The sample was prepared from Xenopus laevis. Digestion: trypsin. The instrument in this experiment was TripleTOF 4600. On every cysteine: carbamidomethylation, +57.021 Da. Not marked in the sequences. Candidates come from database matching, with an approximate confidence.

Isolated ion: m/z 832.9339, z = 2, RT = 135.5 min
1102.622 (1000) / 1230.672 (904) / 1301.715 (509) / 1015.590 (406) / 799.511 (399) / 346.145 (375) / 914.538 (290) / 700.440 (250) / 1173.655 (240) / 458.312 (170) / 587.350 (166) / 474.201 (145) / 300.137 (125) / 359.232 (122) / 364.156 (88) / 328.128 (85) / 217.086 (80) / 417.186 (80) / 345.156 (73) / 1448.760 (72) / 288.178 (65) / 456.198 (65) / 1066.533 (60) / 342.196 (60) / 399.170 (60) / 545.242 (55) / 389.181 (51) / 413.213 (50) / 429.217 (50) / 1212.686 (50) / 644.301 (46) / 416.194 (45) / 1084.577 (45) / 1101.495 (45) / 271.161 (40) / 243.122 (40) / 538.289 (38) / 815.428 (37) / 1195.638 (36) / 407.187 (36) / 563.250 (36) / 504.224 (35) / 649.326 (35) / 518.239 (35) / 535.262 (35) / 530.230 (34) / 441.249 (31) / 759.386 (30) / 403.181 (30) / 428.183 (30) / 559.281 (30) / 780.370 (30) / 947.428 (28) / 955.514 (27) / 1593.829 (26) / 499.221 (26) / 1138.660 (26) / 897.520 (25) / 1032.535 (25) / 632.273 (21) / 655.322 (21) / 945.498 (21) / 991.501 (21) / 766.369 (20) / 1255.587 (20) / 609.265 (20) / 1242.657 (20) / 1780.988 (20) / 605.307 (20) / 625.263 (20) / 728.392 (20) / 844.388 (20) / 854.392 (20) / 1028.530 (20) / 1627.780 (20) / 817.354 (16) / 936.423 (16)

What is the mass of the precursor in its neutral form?
With 1.00728 as the proton mass, (m/z − 1.00728) × 2 = 1663.853 Da.

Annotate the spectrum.
  458.31 y4
  587.35 y5 +E
  700.44 y6 +L
  799.51 y7 +V
  914.54 y8 +D
  1015.59 y9 +T
  1102.62 y10 +S
  1173.66 y11 +A
  1230.67 y12 +G
  1301.72 y13 +A
  217.09 b2 +ES
  364.16 b3 +F
  563.25 b6 +AGA
  897.52 y8-NH3
  1212.69 y12-H2O
  346.15 b3-H2O
  417.19 b4-H2O
  474.20 b5-H2O
  545.24 b6-H2O
  632.27 b7-H2O
  947.43 b10-H2O

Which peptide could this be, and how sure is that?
{"ESFAGASTDVLEVALR": "99%"}

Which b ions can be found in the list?
b2, b3 and b6.

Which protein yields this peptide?
Vitellogenin-B2 (vtgb1.S, A0A8J0V274), residues 670 to 685; the same sequence is also encoded elsewhere (other genes: 1).

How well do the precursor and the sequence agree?
theoretical_mz=832.9281; error=+6.9 ppm.